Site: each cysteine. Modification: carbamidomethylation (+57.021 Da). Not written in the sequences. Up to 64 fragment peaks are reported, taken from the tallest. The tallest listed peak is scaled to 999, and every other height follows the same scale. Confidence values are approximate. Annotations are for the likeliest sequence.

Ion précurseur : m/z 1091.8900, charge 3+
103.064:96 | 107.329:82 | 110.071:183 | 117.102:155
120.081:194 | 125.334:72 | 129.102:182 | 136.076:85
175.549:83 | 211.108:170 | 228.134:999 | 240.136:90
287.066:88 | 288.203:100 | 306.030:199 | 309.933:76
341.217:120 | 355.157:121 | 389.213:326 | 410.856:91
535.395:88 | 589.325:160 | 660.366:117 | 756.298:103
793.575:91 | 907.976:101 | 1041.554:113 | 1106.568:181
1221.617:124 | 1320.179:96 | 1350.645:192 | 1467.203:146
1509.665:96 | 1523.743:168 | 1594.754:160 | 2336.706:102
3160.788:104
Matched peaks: 389.21: y3 +NQK, 589.33: y5 +SI, 660.37: y6 +A, 1106.57: y10, 1221.62: y11 +D, 1350.65: y12 +E, 1594.75: y14 +MI, 1467.20: y26^2, 1523.74: y27^2 +L, 228.13: b2 +VQ, 341.22: b3 +L, 129.10: y1-H2O, 211.11: b2-NH3, 355.16: PQE internal, 110.07: immonium H, 120.08: immonium F, 136.08: immonium Y
First choice: VQLSGPQEAEKYVLHMIEDGEIFASINQK, high
Modified residues: none
Formula: C145H229N37O47S
Theoretical neutral mass: 3272.6387 Da
Precursor mass error: +2.9 ppm
Matched intensity: 64%
Measured neutral mass: 3272.648 Da
Residues the ladder does not order: V1-Q2, S4-H15, M16-I17, G20-F23, S25-I26, N27-K29

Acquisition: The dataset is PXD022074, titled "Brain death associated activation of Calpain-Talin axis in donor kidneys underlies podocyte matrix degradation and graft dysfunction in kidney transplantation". The analysed material came from Homo sapiens. Sample conditions: run type: fraction series; material: kidney cortex biopsy, pooled; fraction: gel slice 15. Protein digestion was performed with trypsin. For these measurements the instrument was Q Exactive HF.